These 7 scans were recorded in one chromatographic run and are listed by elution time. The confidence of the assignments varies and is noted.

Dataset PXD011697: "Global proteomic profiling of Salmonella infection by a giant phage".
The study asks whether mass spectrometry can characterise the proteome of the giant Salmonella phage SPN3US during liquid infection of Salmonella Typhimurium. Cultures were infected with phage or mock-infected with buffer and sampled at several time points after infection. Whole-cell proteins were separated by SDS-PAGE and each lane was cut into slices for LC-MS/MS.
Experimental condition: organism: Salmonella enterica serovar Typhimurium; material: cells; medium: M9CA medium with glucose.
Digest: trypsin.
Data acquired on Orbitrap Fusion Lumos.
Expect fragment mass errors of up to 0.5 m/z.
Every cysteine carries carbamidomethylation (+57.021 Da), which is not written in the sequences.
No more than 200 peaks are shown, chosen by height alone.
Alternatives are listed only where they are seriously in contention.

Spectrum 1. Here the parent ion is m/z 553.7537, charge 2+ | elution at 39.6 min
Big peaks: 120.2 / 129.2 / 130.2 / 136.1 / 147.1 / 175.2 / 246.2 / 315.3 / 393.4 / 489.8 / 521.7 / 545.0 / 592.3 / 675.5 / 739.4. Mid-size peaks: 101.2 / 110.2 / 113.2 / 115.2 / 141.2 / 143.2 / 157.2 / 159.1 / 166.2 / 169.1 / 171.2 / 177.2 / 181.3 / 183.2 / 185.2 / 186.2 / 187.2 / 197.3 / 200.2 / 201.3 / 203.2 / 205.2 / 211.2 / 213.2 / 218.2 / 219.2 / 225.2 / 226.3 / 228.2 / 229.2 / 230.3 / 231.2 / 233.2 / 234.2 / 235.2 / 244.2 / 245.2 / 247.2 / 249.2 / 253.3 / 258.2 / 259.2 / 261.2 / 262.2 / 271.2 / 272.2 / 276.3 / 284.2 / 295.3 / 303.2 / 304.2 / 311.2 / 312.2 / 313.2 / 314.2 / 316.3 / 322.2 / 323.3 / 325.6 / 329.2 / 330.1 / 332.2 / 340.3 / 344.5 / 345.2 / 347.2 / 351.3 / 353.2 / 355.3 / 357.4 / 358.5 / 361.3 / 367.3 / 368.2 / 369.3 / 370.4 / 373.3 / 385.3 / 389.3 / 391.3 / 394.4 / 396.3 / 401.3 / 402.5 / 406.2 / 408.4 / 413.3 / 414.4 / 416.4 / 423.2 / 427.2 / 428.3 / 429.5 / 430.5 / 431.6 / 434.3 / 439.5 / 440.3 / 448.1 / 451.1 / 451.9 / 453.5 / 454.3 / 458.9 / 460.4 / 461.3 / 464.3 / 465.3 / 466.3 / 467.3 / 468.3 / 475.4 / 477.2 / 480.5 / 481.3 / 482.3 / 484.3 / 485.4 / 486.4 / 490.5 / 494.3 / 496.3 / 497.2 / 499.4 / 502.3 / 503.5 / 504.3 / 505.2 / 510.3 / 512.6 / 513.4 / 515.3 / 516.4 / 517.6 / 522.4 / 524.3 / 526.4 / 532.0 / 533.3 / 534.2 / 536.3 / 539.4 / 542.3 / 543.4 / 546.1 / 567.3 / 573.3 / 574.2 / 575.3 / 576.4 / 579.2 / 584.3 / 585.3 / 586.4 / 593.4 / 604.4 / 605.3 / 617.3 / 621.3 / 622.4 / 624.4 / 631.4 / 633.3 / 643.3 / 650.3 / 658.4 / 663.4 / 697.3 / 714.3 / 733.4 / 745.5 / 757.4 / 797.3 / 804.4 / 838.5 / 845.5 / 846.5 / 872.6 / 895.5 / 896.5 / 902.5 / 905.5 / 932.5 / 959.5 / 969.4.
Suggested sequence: M[+15.9949]GYM[+15.9949]QAFVK (prob. 99%)
Monoisotopic mass: 1105.4936 Da
Explained intensity: 23%
Cleavages seen: 8 of 8
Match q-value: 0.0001
Ions assigned: y1 (147.1) | y2 (246.2) | y3 (393.4) | y4 (464.3) | y5 (592.3) | y6 (739.4) | y7 (902.5) | y8 (959.5) | b3 (368.2) | b4 (515.3) | b5 (643.3) | b6 (714.3) | y1-H2O (129.2) | y2-H2O (228.2) | b6-NH3 (697.3) | a2 (177.2) | a3 (340.3) | parent-H2O(2+) (545.0) | Imm-Y (136.1) | b3 isotope (369.3) | y3 isotope (394.4) | y4 isotope (465.3) | y5 isotope (593.4)

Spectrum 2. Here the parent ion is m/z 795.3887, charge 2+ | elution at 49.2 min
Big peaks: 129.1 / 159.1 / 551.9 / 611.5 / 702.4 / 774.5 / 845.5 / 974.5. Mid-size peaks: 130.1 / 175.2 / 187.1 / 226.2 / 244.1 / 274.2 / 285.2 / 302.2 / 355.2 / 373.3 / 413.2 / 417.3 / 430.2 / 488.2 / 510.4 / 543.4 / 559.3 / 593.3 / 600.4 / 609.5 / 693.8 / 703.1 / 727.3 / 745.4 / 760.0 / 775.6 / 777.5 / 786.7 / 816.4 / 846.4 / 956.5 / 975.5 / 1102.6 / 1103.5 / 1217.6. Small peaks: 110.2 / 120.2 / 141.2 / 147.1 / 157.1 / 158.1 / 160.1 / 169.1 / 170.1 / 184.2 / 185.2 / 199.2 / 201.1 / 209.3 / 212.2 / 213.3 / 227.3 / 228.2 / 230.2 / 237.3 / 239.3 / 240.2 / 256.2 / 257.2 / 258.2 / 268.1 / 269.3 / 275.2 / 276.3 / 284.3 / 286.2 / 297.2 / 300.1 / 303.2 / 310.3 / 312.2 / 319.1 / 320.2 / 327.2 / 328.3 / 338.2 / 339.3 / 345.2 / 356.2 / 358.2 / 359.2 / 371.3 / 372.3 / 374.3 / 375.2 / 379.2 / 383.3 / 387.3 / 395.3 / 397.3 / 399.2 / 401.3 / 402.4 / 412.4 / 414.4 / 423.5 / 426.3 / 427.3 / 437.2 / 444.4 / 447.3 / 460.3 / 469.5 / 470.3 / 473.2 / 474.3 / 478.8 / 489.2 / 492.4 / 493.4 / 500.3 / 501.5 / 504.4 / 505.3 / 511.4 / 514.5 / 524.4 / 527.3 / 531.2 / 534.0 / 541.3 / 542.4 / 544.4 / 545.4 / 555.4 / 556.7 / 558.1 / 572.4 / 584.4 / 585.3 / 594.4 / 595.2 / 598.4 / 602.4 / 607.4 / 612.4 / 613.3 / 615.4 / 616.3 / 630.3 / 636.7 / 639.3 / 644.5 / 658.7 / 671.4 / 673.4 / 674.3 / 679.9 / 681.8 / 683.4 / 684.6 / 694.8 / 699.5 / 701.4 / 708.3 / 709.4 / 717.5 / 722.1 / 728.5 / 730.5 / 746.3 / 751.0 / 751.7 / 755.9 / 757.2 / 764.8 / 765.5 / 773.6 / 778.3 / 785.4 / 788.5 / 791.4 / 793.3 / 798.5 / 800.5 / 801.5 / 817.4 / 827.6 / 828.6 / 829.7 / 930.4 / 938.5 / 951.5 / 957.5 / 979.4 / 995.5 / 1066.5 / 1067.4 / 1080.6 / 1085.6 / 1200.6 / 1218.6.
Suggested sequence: ADWDKEAYTHVVR (prob. 99%)
Monoisotopic mass: 1588.7634 Da
Explained intensity: 57%
Cleavages seen: 10 of 12
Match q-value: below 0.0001
Ions assigned: y1 (175.2) | y2 (274.2) | y4 (510.4) | y5 (611.5) | y6 (774.5) | y7 (845.5) | y8 (974.5) | y9 (1102.6) | y9(2+) (551.9) | y11(2+) (702.4) | y12(2+) (760.0) | b2 (187.1) | b4 (488.2) | b5 (616.3) | b6 (745.4) | b7 (816.4) | b8 (979.4) | y2-NH3 (257.2) | y4-NH3 (493.4) | y5-H2O (593.3) | y8-H2O (956.5) | b3-H2O (355.2) | b4-H2O (470.3) | b6-H2O (727.3) | y3 or b3 (373.3) | y10(2+) or b10(2+) (609.5) | b10 or y10 (1217.6) | parent-H2O(2+) (786.7) | Imm-H (110.2) | b3-H2O isotope (356.2) | b4 isotope (489.2) | y4 isotope (511.4) | y5 isotope (612.4) | b6-H2O isotope (728.5) | b6 isotope (746.3) | y6 isotope (775.6) | b7 isotope (817.4) | y7 isotope (846.4) | y8 isotope (975.5) | y9 isotope (1103.5)

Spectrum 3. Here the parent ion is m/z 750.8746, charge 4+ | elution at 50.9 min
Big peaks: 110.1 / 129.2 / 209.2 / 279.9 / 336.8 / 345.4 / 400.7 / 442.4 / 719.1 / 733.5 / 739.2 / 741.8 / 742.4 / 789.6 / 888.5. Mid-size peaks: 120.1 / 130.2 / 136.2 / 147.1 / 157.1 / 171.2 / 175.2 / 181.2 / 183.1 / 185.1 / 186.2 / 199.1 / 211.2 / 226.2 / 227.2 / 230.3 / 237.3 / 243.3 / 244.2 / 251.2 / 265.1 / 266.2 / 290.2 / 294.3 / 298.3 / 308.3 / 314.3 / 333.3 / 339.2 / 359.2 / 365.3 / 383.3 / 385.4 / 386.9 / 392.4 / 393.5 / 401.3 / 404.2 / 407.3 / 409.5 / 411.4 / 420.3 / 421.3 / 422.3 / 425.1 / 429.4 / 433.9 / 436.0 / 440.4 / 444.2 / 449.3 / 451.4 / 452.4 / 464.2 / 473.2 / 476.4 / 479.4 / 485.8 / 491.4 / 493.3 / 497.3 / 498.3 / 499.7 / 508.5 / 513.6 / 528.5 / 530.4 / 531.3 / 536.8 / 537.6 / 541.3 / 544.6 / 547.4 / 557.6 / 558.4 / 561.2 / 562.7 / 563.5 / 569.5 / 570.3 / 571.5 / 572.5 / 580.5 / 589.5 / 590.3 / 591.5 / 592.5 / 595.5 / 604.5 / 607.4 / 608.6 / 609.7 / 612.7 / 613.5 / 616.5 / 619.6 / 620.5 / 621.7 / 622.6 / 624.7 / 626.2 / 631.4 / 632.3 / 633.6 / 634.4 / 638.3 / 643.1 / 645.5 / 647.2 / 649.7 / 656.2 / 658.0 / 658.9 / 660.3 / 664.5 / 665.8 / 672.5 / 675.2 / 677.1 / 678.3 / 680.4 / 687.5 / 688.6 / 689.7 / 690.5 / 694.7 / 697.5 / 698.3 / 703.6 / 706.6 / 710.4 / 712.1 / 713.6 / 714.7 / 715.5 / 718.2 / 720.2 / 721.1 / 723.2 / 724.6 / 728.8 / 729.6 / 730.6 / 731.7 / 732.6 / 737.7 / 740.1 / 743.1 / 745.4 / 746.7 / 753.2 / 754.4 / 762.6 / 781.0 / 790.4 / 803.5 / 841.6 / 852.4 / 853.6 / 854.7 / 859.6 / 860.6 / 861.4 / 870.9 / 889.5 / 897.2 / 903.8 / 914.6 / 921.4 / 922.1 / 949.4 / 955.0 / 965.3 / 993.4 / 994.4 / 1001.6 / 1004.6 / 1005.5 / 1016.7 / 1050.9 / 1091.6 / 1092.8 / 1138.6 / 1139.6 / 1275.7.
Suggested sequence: HAVIHNQTNGSTYTPLQHIHSGQGQFK (prob. 99%)
Monoisotopic mass: 2999.4750 Da
Explained intensity: 26%
Cleavages seen: 18 of 26
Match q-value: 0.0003
Ions assigned: y1 (147.1) | y2 (294.3) | y4 (479.4) | y5 (607.4) | y6 (664.5) | y8 (888.5) | y9 (1001.6) | y10 (1138.6) | y13(2+) (739.2) | y14(2+) (789.6) | y15(2+) (870.9) | y17(2+) (965.3) | b2 (209.2) | b3 (308.3) | b4 (421.3) | b4(2+) (211.2) | b5 (558.4) | b5(2+) (279.9) | b6 (672.5) | b6(2+) (336.8) | b7(2+) (400.7) | y1-H2O (129.2) | Imm-H (110.1) | Imm-F (120.1) | Imm-Y (136.2) | y8 isotope (889.5) | y10 isotope (1139.6)

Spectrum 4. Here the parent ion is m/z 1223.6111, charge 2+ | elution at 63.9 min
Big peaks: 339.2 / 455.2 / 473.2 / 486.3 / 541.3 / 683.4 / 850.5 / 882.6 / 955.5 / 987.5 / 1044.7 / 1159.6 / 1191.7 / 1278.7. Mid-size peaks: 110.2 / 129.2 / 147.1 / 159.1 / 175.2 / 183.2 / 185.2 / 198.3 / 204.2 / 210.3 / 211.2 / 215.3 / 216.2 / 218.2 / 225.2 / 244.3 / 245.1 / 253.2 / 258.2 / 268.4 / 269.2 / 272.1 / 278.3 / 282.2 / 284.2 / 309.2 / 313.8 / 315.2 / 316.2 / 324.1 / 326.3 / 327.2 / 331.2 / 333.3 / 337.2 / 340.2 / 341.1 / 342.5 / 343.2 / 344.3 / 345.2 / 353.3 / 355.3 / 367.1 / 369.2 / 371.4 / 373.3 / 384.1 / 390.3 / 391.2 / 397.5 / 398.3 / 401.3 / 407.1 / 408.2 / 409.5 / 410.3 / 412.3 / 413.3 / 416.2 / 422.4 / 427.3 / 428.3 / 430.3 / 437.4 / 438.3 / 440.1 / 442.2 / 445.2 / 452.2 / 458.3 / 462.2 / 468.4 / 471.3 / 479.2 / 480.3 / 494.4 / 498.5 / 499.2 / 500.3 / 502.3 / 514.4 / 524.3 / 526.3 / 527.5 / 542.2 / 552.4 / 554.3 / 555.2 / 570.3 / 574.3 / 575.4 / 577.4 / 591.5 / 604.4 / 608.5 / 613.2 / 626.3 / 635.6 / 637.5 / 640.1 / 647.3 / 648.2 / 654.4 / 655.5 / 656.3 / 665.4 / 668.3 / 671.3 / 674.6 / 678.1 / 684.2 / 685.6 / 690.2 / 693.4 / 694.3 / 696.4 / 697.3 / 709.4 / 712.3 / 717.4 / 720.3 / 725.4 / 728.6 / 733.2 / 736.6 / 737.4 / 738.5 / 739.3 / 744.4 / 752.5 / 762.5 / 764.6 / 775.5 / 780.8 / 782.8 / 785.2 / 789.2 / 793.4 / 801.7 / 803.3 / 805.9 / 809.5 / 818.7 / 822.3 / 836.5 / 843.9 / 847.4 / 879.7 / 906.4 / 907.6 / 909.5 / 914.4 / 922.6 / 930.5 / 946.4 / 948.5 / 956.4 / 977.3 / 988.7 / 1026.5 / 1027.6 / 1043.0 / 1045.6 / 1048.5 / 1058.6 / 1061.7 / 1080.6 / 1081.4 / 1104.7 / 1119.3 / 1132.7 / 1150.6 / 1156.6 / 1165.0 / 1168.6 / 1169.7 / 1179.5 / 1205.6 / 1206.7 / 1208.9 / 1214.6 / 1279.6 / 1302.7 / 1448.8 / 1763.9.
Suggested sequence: GASAGEPIPM[+15.9949]AGIPHHAVENYLAK (prob. 99%)
Monoisotopic mass: 2445.2111 Da
Explained intensity: 33%
Cleavages seen: 19 of 23
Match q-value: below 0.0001
Ions assigned: y1 (147.1) | y2 (218.2) | y3 (331.2) | y4 (494.4) | y5 (608.5) | y6 (737.4) | y7 (836.5) | y8 (907.6) | y9 (1044.7) | y11 (1278.7) | y12(2+) (696.4) | y13 (1448.8) | y16 (1763.9) | y16(2+) (882.6) | y18(2+) (987.5) | y20(2+) (1080.6) | y22(2+) (1159.6) | b3 (216.2) | b5 (344.3) | b6 (473.2) | b7 (570.3) | b8 (683.4) | b13 (1168.6) | y9-H2O (1026.5) | b4-H2O (269.2) | b6-H2O (455.2) | b7-H2O (552.4) | b8-H2O (665.4) | b10-H2O (909.5) | a5 (316.2) | a6 (445.2) | b2 or y1-H2O (129.2) | parent-H2O(2+) (1214.6) | Imm-H (110.2) | b8 isotope (684.2) | y6 isotope (738.5) | y9 isotope (1045.6) | b13 isotope (1169.7) | y11 isotope (1279.6)

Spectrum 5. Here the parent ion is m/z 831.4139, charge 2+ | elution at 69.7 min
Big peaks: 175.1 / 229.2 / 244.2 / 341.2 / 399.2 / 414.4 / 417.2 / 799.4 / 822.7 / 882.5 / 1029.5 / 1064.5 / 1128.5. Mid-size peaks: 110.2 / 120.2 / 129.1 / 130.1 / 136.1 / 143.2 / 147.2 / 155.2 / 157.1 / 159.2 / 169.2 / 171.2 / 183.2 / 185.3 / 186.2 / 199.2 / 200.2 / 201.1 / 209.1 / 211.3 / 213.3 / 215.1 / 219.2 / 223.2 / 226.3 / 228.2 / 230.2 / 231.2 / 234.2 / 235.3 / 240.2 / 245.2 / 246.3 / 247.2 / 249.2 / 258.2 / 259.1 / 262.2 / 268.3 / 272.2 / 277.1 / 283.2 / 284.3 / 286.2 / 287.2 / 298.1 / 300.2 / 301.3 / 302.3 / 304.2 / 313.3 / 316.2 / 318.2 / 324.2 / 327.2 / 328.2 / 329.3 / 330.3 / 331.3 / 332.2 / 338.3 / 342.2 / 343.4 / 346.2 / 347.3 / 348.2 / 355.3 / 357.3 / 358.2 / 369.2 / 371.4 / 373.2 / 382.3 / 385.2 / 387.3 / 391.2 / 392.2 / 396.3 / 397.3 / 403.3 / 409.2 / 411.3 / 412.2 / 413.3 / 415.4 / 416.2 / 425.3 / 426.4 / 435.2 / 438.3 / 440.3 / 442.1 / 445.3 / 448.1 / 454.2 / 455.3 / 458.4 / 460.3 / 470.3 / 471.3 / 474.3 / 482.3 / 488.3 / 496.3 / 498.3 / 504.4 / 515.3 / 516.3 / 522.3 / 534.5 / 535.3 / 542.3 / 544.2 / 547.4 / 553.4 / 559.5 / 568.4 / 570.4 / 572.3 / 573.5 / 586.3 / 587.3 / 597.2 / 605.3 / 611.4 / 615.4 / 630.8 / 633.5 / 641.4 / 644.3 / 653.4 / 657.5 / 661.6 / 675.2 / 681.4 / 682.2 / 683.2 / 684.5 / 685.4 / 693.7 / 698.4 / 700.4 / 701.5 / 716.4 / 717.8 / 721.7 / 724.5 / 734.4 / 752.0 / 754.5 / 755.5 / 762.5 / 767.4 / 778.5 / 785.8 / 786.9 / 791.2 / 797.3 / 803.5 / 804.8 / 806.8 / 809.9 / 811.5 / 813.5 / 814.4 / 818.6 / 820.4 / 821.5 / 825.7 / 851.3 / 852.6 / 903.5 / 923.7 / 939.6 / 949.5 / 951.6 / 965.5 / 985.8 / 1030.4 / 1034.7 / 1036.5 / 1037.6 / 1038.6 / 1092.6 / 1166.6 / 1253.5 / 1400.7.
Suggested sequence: EFASVVM[+15.9949]ALQDNPPK (prob. 99%)
Monoisotopic mass: 1660.8131 Da
Explained intensity: 21%
Cleavages seen: 12 of 14
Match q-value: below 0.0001
Ions assigned: y2 (244.2) | y3 (341.2) | y4 (455.3) | y6 (698.4) | y7 (811.5) | y8 (882.5) | y9 (1029.5) | y10 (1128.5) | b2 (277.1) | b3 (348.2) | b4 (435.2) | b8 (851.3) | b10 (1092.6) | y1-H2O (129.1) | y6-NH3 (681.4) | b4-H2O (417.2) | b5-H2O (516.3) | b6-H2O (615.4) | b13-H2O (1400.7) | a2 (249.2) | parent-H2O(2+) (822.7) | Imm-F (120.2) | y9 isotope (1030.4)

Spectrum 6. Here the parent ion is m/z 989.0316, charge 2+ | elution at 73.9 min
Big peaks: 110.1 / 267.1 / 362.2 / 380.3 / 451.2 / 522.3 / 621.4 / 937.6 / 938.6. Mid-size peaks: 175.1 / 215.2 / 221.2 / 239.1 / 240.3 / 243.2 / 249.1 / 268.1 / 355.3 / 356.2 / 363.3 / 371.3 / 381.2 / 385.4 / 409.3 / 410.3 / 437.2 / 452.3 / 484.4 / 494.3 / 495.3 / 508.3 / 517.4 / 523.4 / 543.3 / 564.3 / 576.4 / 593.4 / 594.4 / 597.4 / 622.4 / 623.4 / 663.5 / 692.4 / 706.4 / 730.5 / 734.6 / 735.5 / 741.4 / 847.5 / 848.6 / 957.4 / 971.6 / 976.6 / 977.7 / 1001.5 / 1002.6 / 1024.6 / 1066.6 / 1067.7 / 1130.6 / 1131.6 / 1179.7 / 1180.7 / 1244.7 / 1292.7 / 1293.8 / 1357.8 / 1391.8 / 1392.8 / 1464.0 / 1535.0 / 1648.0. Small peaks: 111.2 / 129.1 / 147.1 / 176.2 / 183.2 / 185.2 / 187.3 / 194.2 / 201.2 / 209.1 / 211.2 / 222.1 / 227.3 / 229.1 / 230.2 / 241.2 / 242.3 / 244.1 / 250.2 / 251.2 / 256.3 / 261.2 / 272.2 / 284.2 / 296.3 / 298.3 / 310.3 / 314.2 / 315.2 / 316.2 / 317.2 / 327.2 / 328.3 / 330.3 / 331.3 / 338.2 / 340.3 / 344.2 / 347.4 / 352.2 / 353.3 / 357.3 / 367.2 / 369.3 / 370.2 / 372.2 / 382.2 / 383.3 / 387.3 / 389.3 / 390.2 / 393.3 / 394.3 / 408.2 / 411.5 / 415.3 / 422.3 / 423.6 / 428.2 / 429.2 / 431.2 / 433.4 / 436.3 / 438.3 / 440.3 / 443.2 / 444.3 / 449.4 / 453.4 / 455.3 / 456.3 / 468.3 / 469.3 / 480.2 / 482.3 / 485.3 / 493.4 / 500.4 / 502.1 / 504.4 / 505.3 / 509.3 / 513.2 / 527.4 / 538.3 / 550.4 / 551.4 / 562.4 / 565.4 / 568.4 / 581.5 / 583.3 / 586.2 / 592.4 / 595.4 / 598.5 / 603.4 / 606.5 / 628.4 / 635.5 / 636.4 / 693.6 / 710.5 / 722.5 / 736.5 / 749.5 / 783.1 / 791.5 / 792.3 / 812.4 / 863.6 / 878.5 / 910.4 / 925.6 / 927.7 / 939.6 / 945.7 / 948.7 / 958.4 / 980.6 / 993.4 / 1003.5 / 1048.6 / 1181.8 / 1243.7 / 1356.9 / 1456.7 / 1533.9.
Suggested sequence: HEIAAVILEPIVQGAGGM[+15.9949]R (prob. 80%); HEIAAVIIEPIVQGAGGM[+15.9949]R (prob. 20%)
Ions assigned for the first candidate: y1 (175.1) | y4 (436.3) | y6 (564.3) | y7 (692.4) | y10 (1001.5) | y11 (1130.6) | y12 (1243.7) | y13 (1356.9) | b2 (267.1) | b3 (380.3) | b4 (451.2) | b5 (522.3) | b6 (621.4) | b7 (734.6) | b8 (847.5) | b9 (976.6) | b2-H2O (249.1) | b3-H2O (362.2) | b6-H2O (603.4) | a2 (239.1) | a5 (494.3) | a6 (593.4) | b3-H2O isotope (363.3) | b3 isotope (381.2) | b4 isotope (452.3) | b5 isotope (523.4) | y6 isotope (565.4) | b7 isotope (735.5) | y11 isotope (1131.6)

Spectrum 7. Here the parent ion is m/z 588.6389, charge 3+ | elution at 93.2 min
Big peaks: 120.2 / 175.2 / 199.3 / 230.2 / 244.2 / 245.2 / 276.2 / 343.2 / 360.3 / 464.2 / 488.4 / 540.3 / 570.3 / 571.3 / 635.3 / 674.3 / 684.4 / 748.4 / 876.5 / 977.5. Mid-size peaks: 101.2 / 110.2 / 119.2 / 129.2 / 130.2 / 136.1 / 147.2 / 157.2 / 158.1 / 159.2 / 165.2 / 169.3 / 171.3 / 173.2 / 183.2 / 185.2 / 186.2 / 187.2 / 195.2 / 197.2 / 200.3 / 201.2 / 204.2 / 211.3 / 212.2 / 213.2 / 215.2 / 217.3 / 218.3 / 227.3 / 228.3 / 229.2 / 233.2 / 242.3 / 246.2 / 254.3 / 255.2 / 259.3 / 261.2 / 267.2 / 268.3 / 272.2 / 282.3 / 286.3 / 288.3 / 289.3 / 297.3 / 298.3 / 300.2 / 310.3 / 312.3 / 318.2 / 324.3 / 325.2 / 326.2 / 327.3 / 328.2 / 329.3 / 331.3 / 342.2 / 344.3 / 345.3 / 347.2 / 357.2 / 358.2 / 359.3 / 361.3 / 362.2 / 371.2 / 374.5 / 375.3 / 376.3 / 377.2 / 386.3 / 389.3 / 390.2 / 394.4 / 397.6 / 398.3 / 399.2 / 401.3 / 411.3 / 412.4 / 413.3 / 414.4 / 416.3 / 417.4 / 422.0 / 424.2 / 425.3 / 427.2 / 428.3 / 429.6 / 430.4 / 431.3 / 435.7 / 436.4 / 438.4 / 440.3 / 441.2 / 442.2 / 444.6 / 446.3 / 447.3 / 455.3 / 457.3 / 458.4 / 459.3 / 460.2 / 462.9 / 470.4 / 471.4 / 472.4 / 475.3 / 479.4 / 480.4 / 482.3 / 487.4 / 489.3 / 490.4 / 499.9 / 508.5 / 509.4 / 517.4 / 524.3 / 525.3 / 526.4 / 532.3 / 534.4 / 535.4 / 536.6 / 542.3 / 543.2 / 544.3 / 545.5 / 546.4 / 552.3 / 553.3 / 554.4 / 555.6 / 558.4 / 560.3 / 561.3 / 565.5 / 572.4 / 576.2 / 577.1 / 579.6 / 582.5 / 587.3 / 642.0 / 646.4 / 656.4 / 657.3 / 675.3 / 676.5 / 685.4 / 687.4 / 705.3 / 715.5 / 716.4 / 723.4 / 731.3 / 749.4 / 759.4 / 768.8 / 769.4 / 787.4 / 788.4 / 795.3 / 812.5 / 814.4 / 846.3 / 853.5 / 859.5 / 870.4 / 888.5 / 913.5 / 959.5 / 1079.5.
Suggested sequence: M[+15.9949]QTSPLLTQLM[+15.9949]EALR (prob. 99%)
Monoisotopic mass: 1762.8957 Da
Explained intensity: 19%
Cleavages seen: 13 of 14
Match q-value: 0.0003
Ions assigned: y1 (175.2) | y2 (288.3) | y3 (359.3) | y4 (488.4) | y5 (635.3) | y6 (748.4) | y7 (876.5) | y8 (977.5) | b2 (276.2) | b3 (377.2) | b4 (464.2) | b5 (561.3) | b6 (674.3) | b7(2+) (394.4) | b8 (888.5) | b10(2+) (565.5) | b6-H2O (656.4) | a1 (120.2) | b6 isotope (675.3) | y6 isotope (749.4)